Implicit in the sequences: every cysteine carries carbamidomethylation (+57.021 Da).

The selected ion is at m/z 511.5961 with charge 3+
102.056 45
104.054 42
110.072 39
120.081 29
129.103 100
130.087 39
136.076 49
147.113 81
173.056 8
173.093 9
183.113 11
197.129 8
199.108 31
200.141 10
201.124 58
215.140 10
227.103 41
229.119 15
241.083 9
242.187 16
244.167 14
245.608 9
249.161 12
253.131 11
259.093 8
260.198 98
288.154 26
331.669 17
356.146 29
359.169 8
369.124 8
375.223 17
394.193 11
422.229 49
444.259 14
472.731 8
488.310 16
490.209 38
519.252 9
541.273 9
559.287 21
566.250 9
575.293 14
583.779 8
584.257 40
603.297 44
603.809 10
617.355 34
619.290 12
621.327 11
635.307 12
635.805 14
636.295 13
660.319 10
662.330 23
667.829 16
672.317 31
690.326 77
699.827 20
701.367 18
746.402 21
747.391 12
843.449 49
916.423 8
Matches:
1. MSRDISPEEIDLK (99%)
Elemental formula: C64H109N17O24S; Theoretical neutral mass: 1531.7552 Da; Bond coverage: 10 of 12; Protein: Sorbin and SH3 domain-containing protein 1 (SORBS1, Q9BX66); Residues: 551-563; Taxon: Homo sapiens
Peaks accounted for: 147.113 [y1], 260.198 [y2], 375.223 [y3], 488.310 [y4], 617.355 [y5], 746.402 [y6], 843.449 [y7], 422.229 [y7^2], 701.367 [y12^2], 490.209 [b4], 245.608 [b4^2], 603.297 [b5], 690.326 [b6], 394.193 [b7^2], 916.423 [b8], 129.103 [y1-H2O], 130.087 [y1-NH3], 242.187 [y2-H2O], 672.317 [b6-H2O], 662.330 [a6], 183.113 [int(IS-H2O)], 199.108 [int(PE-CO)], 201.124 [int(IS)], 227.103 [int(PE)], 229.119 [int(DI)], 241.083 [int(EE-H2O)], 259.093 [int(EE)], 356.146 [int(PEE)], 359.169 [int(SRD)], 584.257 [int(PEEID)], 102.056 [E immonium], 104.054 [M immonium]

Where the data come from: The sample was prepared from Homo sapiens. Sample details: method: Q Exactive, LC-MS/MS. Proteins were subjected to digestion with trypsin. Frag. method: HCD.